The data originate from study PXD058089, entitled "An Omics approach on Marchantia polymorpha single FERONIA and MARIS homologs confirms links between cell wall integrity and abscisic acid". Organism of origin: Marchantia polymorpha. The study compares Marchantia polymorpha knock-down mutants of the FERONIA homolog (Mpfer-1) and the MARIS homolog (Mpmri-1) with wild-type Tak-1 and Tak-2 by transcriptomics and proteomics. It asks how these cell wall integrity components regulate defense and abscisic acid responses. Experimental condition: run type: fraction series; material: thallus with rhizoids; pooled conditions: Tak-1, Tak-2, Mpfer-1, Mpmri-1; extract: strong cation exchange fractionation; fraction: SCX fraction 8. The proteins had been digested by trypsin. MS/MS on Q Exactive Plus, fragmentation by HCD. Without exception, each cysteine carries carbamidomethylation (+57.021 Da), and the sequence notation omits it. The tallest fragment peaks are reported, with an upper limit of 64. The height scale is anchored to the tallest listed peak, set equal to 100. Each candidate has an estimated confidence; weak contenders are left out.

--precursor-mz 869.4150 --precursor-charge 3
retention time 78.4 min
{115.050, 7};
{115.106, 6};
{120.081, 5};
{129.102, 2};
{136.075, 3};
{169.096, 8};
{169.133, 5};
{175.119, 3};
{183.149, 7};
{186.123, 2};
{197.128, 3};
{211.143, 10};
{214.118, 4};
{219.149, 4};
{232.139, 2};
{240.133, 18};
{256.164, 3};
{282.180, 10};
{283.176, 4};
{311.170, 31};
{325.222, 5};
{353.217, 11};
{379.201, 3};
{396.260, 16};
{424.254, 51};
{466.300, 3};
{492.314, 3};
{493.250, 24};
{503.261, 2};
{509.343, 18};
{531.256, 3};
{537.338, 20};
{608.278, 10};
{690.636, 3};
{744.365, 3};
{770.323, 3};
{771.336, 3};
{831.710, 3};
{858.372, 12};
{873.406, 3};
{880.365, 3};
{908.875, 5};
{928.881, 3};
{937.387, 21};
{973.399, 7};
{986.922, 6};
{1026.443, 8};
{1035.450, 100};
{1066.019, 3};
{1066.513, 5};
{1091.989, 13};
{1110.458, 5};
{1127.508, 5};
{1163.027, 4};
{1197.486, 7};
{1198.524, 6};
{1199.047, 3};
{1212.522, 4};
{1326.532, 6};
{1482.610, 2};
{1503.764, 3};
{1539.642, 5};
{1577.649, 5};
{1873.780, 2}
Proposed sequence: LPAAALPVGGGYGGVESHDSYN[Deamidated]NFGR
Confidence: 0.98
Modified residues: deamidation on N22; Elemental formula: C115H168N32O38; Theoretical neutral mass: 2605.2197 Da; Precursor mass error: +1.3 ppm; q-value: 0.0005; Neutral mass: 2605.223 Da
What each peak is:
ion	m/z
int GG	115.05
F immonium	120.08
Y immonium	136.08
int PA	169.10
int PV-28	169.13
y1	175.12
a2	183.15
int PV	197.13
b2	211.14
int AAA	214.12
y2	232.14
int PAA	240.13
int AAL	256.16
b3	282.18
int PAAA	311.17
a4	325.22
b4	353.22
a5	396.26
b5	424.25
y4	493.25
a6	509.34
int PVGGGY	531.26
b6	537.34
y5	608.28
y14^2	770.32
y6	771.34
y7	858.37
y16^2	880.37
y17^2	908.88
y18-17^2	928.88
y18^2	937.39
y8	973.40
y19^2	986.92
y20-18^2	1026.44
y20^2	1035.45
y21^2	1091.99
y9	1110.46
y22^2	1127.51
y23^2	1163.03
y10	1197.49
y11	1326.53
y13	1482.61
y14	1539.64
y18	1873.78